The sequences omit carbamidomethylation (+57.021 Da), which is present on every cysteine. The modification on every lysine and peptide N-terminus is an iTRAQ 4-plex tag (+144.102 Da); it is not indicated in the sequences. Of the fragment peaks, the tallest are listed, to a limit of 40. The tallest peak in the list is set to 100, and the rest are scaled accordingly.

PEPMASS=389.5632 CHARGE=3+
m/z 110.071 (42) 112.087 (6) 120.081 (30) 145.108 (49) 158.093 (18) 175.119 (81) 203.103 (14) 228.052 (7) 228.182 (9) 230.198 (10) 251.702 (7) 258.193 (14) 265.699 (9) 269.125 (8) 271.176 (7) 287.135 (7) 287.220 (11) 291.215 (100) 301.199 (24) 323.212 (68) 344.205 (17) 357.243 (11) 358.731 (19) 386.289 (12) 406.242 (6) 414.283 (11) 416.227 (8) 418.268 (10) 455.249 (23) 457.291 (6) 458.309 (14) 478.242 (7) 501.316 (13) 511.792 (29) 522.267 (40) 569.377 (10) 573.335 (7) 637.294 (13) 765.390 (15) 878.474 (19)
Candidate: IKDAFER (prob. 99%)
Theoretical neutral mass: 1165.6699 Da | Matched intensity: 47% | Bonds covered: 5 of 6 | Species: Mus musculus | Order taken from the database: F5-E6
Peak annotations:
  112.087 imm. R-NH3
  120.081 imm. F
  145.108 tag ion
  158.093 y1-NH3
  175.119 y1
  230.198 a1
  258.193 b1
  265.699 b2^2+
  287.135 y2-NH3
  323.212 b3^2+
  358.731 b4^2+
  455.249 y6^2+
  522.267 y4
  637.294 y5

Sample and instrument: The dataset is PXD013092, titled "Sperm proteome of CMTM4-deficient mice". Sampled organism(s): Mus musculus. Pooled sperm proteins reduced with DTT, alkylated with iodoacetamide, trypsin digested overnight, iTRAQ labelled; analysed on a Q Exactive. Sample details: material: sperm; itraq mix: Cmtm4 knockout and wild type. Enzyme used for proteolysis: trypsin. Which instrument? Q Exactive.